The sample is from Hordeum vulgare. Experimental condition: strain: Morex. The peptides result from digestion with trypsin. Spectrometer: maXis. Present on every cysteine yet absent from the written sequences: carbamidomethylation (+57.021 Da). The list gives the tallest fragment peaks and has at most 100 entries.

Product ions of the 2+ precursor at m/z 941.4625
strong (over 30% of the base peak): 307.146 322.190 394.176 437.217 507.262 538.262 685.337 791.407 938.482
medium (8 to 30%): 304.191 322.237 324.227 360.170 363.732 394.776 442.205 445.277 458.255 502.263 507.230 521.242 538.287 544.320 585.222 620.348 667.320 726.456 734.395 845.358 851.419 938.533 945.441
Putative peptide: ALHDTFCVFGNILSCK
Estimated probability: 99%
Close rivals: none found
Precursor mass error: +10.2 ppm
Intensity explained: 69%
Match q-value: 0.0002
Observed mass: 1880.910 Da
Interpreted peaks: y3 = 394.176 | b3 = 322.190 | b4 = 437.217 | y4 = 507.262 | b6 = 685.337 | y8 = 938.482 | b5 = 538.262 | y7 = 791.407 | y2 = 307.146 | b7 = 845.358 | y6 = 734.395 | b6-H2O = 667.320 | y5 = 620.348